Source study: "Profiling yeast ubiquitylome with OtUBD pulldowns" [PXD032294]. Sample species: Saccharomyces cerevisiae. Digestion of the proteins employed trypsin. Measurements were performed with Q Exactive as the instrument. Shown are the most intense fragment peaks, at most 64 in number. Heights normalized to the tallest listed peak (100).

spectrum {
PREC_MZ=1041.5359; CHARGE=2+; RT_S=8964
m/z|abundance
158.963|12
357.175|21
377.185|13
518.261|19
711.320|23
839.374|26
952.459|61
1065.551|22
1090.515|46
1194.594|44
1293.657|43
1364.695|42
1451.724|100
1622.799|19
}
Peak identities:
711.320 → y6
839.374 → y7 +Q
952.459 → y8 +I
1065.551 → y9 +I
1194.594 → y10 +E
1293.657 → y11 +V
1364.695 → y12 +A
1451.724 → y13 +S
518.261 → b5
Putative peptide: LISM(ox)GLSAVEIIQGYNMAR, probability 99%
Share of listed intensity explained: 77%; Bond coverage: 9 of 18; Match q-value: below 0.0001; Protein: T-complex protein 1 subunit theta (CCT8, P47079); Precursor neutral mass: 2081.057 Da; Order taken from the database: L1-G5, G14-R19